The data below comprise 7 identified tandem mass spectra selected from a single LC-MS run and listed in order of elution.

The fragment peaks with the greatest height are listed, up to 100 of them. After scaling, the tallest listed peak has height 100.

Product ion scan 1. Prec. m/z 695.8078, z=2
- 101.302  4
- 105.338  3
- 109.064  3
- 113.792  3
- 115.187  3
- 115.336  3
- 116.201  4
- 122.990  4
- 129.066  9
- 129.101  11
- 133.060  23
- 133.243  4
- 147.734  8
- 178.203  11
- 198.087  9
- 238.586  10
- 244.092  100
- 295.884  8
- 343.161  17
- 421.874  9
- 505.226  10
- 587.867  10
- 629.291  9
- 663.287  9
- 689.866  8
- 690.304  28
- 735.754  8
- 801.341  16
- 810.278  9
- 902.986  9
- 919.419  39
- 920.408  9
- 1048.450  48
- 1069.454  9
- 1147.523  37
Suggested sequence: DQVETQGQEDNK 0.90
Ion assignments:
| m/z | ion |
|---|---|
| 129.101 | y(1)-H2O+ |
| 244.092 | b(2)+ |
| 343.161 | b(3)+ |
| 505.226 | y(4)+ |
| 629.291 | y(11)-H2O++ |
| 690.304 | y(6)+ |
| 801.341 | y(7)-NH3+ |
| 919.419 | y(8)+ |
| 1048.450 | y(9)+ |
| 1147.523 | y(10)+ |

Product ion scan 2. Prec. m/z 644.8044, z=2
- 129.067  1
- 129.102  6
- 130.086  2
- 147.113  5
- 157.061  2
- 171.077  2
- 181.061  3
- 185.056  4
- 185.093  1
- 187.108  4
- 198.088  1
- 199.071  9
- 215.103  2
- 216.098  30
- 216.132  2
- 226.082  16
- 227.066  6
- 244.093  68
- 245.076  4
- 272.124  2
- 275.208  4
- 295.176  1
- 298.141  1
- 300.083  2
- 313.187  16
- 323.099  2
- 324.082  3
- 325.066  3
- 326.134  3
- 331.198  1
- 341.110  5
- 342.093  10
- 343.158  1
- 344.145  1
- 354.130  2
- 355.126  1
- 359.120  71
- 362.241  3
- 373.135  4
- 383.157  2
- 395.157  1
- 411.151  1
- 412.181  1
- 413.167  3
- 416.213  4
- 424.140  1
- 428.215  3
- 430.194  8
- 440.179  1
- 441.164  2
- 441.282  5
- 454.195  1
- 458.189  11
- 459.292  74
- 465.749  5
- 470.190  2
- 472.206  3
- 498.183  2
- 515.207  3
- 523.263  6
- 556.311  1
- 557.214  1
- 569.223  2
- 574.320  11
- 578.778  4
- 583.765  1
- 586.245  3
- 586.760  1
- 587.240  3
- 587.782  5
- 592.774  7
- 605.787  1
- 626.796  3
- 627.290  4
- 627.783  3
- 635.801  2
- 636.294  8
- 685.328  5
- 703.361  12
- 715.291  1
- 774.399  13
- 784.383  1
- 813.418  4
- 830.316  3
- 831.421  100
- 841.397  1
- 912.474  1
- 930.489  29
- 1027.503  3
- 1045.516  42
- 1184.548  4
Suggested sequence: NEDVGAEDPSKK 0.99
Ion assignments:
| m/z | ion |
|---|---|
| 129.067 | internal GA |
| 129.102 | y(1)-H2O+ |
| 130.086 | y(1)-NH3+ |
| 147.113 | y(1)+ |
| 185.093 | internal PS |
| 187.108 | internal DV-CO |
| 215.103 | internal DV |
| 216.098 | a(2)+ |
| 226.082 | b(2)-H2O+ |
| 227.066 | b(2)-NH3+ |
| 244.093 | b(2)+ |
| 245.076 | internal ED |
| 272.124 | internal DVG |
| 275.208 | y(2)+ |
| 295.176 | internal PSK-H2O |
| 313.187 | internal PSK |
| 326.134 | internal EDV-H2O |
| 341.110 | b(3)-H2O+ |
| 342.093 | b(3)-NH3+ |
| 344.145 | internal EDV |
| 359.120 | b(3)+ |
| 362.241 | y(3)+ |
| 373.135 | internal GAED |
| 413.167 | internal AEDP |
| 416.213 | y(8)++ |
| 428.215 | internal DPSK |
| 430.194 | a(4)+ |
| 440.179 | b(4)-H2O+ |
| 441.164 | b(4)-NH3+ |
| 441.282 | y(4)-H2O+ |
| 458.189 | b(4)+ |
| 459.292 | y(4)+ |
| 465.749 | y(9)++ |
| 498.183 | b(5)-NH3+ |
| 515.207 | b(5)+ |
| 523.263 | y(10)++ |
| 556.311 | y(5)-H2O+ |
| 569.223 | b(6)-NH3+ |
| 574.320 | y(5)+ |
| 578.778 | y(11)-H2O++ |
| 586.245 | b(6)+ |
| 587.782 | y(11)++ |
| 635.801 | parent-H2O++ |
| 636.294 | parent-NH3++ |
| 703.361 | y(6)+ |
| 715.291 | b(7)+ |
| 774.399 | y(7)+ |
| 830.316 | b(8)+ |
| 831.421 | y(8)+ |
| 912.474 | y(9)-H2O+ |
| 930.489 | y(9)+ |
| 1027.503 | y(10)-H2O+ |
| 1045.516 | y(10)+ |

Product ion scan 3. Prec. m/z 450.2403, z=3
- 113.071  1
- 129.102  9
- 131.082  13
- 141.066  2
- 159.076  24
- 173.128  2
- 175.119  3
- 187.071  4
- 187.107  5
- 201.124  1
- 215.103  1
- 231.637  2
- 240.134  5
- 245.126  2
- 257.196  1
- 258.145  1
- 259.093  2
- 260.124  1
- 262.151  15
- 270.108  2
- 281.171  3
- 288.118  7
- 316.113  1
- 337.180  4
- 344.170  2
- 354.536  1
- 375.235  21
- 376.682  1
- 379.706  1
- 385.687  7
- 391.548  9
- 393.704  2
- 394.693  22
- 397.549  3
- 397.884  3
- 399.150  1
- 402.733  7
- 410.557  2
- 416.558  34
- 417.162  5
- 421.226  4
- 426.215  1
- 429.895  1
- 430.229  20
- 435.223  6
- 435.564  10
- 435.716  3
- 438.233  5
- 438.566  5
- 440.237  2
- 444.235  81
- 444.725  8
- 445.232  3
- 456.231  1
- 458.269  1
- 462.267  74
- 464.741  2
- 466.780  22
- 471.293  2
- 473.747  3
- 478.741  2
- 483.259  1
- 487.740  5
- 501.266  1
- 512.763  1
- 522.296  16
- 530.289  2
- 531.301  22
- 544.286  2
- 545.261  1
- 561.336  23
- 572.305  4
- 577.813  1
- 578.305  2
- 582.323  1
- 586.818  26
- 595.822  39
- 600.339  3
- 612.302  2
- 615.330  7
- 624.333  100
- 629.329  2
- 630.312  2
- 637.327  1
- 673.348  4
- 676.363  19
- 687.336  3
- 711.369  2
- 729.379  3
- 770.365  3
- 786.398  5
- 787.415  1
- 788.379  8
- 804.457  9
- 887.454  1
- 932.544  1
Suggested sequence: TGEEKKDVSISR 0.99
Ion assignments:
| m/z | ion |
|---|---|
| 131.082 | a(2)+ |
| 141.066 | b(2)-H2O+ |
| 159.076 | b(2)+ |
| 173.128 | internal SI-CO |
| 175.119 | y(1)+ |
| 187.071 | internal GE |
| 187.107 | internal VS |
| 201.124 | internal SI |
| 215.103 | internal DV |
| 231.637 | y(4)++ |
| 240.134 | internal EK-H2O |
| 245.126 | y(2)-NH3+ |
| 257.196 | internal KK |
| 258.145 | internal EK |
| 259.093 | internal EE |
| 260.124 | a(3)+ |
| 262.151 | y(2)+ |
| 270.108 | b(3)-H2O+ |
| 281.171 | y(5)++ |
| 288.118 | b(3)+ |
| 316.113 | internal GEE |
| 337.180 | b(6)++ |
| 354.536 | y(9)+++ |
| 375.235 | y(3)+ |
| 385.687 | b(7)-H2O++ |
| 394.693 | b(7)++ |
| 397.549 | y(10)+++ |
| 397.884 | y(10)+++ M+1 |
| 399.150 | b(4)-H2O+ |
| 402.733 | y(7)++ |
| 416.558 | y(11)+++ |
| 417.162 | b(4)+ |
| 430.229 | internal KDVS |
| 435.223 | b(8)-H2O++ |
| 435.716 | b(8)-NH3++ |
| 458.269 | y(8)-NH3++ |
| 462.267 | y(4)+ |
| 466.780 | y(8)++ |
| 471.293 | internal KKDV |
| 478.741 | b(9)-H2O++ |
| 487.740 | b(9)++ |
| 501.266 | internal EKKD |
| 522.296 | y(9)-H2O++ |
| 531.301 | y(9)++ |
| 544.286 | b(10)++ |
| 545.261 | b(5)+ |
| 561.336 | y(5)+ |
| 586.818 | y(10)-H2O++ |
| 595.822 | y(10)++ |
| 615.330 | y(11)-H2O++ |
| 624.333 | y(11)++ |
| 673.348 | b(6)+ |
| 676.363 | y(6)+ |
| 770.365 | b(7)-H2O+ |
| 788.379 | b(7)+ |
| 804.457 | y(7)+ |
| 887.454 | b(8)+ |
| 932.544 | y(8)+ |

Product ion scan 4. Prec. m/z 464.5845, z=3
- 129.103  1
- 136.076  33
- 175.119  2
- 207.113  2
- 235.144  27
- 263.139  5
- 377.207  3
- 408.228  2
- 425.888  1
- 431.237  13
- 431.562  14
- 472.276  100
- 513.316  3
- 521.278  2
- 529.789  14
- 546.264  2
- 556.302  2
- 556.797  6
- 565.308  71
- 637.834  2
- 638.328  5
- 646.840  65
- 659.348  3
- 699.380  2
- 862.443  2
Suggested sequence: VYADKRLDAQGR 0.99
Ion assignments:
| m/z | ion |
|---|---|
| 136.076 | imm(Y) |
| 175.119 | y(1)+ |
| 235.144 | a(2)+ |
| 263.139 | b(2)+ |
| 377.207 | y(10)+++ |
| 408.228 | y(7)++ |
| 431.237 | y(4)+ |
| 431.562 | y(11)+++ |
| 472.276 | y(8)++ |
| 513.316 | internal DKRL |
| 521.278 | y(9)-NH3++ |
| 529.789 | y(9)++ |
| 546.264 | y(5)+ |
| 556.302 | y(10)-H2O++ |
| 556.797 | y(10)-NH3++ |
| 565.308 | y(10)++ |
| 637.834 | y(11)-H2O++ |
| 638.328 | y(11)-NH3++ |
| 646.840 | y(11)++ |
| 659.348 | y(6)+ |

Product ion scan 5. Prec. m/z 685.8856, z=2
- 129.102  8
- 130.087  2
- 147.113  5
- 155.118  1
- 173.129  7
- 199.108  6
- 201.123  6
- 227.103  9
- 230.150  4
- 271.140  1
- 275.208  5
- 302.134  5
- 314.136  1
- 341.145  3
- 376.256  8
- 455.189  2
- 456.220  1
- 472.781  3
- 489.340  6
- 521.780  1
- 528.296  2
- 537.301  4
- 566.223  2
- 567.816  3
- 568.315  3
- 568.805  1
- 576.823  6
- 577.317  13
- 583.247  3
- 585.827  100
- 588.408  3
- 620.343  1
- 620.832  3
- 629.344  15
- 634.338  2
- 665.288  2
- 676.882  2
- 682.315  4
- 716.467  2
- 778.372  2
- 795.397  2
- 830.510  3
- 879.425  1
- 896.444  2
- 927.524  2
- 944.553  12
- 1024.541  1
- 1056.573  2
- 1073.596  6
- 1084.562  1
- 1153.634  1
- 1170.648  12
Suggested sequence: LSPENNQVLTKK 0.99
Ion assignments:
| m/z | ion |
|---|---|
| 129.102 | y(1)-H2O+ |
| 130.087 | y(1)-NH3+ |
| 147.113 | y(1)+ |
| 173.129 | a(2)+ |
| 199.108 | internal PE-CO |
| 201.123 | b(2)+ |
| 227.103 | internal PE |
| 230.150 | internal TK |
| 275.208 | y(2)+ |
| 314.136 | internal SPE |
| 341.145 | internal PEN |
| 376.256 | y(3)+ |
| 455.189 | internal PENN |
| 456.220 | internal NNQV |
| 472.781 | y(8)++ |
| 489.340 | y(4)+ |
| 528.296 | y(9)-H2O++ |
| 537.301 | y(9)++ |
| 576.823 | y(10)-H2O++ |
| 577.317 | y(10)-NH3++ |
| 583.247 | internal PENNQ |
| 585.827 | y(10)++ |
| 588.408 | y(5)+ |
| 620.343 | y(11)-H2O++ |
| 620.832 | y(11)-NH3++ |
| 629.344 | y(11)++ |
| 676.882 | parent-H2O++ |
| 682.315 | internal PENNQV |
| 716.467 | y(6)+ |
| 830.510 | y(7)+ |
| 927.524 | y(8)-NH3+ |
| 944.553 | y(8)+ |
| 1056.573 | y(9)-NH3+ |
| 1073.596 | y(9)+ |
| 1170.648 | y(10)+ |

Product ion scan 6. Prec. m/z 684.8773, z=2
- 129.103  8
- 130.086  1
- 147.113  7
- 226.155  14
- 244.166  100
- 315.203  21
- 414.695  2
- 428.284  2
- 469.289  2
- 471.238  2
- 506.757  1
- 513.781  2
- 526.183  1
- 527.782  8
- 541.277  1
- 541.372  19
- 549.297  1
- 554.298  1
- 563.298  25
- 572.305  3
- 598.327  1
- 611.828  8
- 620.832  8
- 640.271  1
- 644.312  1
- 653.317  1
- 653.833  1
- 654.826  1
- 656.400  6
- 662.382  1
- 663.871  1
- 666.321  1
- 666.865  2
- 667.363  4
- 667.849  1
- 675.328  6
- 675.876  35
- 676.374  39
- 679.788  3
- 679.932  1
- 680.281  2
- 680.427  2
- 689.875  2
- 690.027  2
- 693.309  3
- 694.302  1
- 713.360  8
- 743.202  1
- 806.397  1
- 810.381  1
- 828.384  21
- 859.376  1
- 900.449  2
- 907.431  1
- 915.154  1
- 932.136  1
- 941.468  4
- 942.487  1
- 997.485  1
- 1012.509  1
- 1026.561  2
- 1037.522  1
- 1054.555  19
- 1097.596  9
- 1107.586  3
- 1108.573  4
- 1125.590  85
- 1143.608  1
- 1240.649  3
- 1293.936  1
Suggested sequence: KPSREDDLLAPK 0.99
Ion assignments:
| m/z | ion |
|---|---|
| 129.103 | y(1)-H2O+ |
| 130.086 | y(1)-NH3+ |
| 147.113 | y(1)+ |
| 226.155 | b(2)+ |
| 244.166 | y(2)+ |
| 315.203 | y(3)+ |
| 414.695 | b(7)++ |
| 428.284 | y(4)+ |
| 469.289 | b(4)+ |
| 471.238 | b(8)++ |
| 527.782 | b(9)++ |
| 541.372 | y(5)+ |
| 554.298 | b(10)-H2O++ |
| 563.298 | b(10)++ |
| 572.305 | y(10)++ |
| 598.327 | b(5)+ |
| 611.828 | b(11)++ |
| 620.832 | y(11)++ |
| 656.400 | y(6)+ |
| 675.876 | parent-H2O++ |
| 676.374 | parent-H2O++ M+1 |
| 713.360 | b(6)+ |
| 810.381 | b(7)-H2O+ |
| 828.384 | b(7)+ |
| 941.468 | b(8)+ |
| 1026.561 | a(9)+ |
| 1037.522 | b(9)-NH3+ |
| 1054.555 | b(9)+ |
| 1097.596 | a(10)+ |
| 1107.586 | b(10)-H2O+ |
| 1108.573 | b(10)-NH3+ |
| 1125.590 | b(10)+ |
| 1143.608 | y(10)+ |
| 1240.649 | y(11)+ |

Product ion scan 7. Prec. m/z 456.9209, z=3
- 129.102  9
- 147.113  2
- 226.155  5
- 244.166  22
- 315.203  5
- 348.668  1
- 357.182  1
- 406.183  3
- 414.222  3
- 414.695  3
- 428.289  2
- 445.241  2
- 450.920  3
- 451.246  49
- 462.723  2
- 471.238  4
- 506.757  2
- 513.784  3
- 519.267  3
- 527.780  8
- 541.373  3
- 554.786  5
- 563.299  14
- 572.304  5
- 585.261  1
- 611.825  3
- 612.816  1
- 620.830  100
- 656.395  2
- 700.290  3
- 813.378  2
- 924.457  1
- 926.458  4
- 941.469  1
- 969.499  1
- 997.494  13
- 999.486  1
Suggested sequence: KPSREDDLLAPK 0.99
Ion assignments:
| m/z | ion |
|---|---|
| 129.102 | y(1)-H2O+ |
| 147.113 | y(1)+ |
| 226.155 | b(2)+ |
| 244.166 | y(2)+ |
| 315.203 | y(3)+ |
| 348.668 | b(6)-NH3++ |
| 357.182 | b(6)++ |
| 406.183 | b(7)-NH3++ |
| 414.222 | y(11)+++ |
| 414.695 | b(7)++ |
| 428.289 | y(4)+ |
| 450.920 | parent-H2O+++ |
| 451.246 | parent-NH3+++ |
| 462.723 | b(8)-NH3++ |
| 471.238 | b(8)++ |
| 519.267 | b(9)-NH3++ |
| 527.780 | b(9)++ |
| 541.373 | y(5)+ |
| 554.786 | b(10)-NH3++ |
| 563.299 | b(10)++ |
| 572.304 | y(10)++ |
| 585.261 | internal PSRED |
| 611.825 | b(11)++ |
| 620.830 | y(11)++ |
| 656.395 | y(6)+ |
| 700.290 | internal PSREDD |
| 941.469 | b(8)+ |

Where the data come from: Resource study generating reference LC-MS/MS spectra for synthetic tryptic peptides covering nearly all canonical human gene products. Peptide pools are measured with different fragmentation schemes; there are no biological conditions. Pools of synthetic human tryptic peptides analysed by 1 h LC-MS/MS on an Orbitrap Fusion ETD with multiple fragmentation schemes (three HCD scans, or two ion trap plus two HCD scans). Experimental condition: run type: standard. Peptides were fragmented with HCD. The sample consists of synthetic peptides.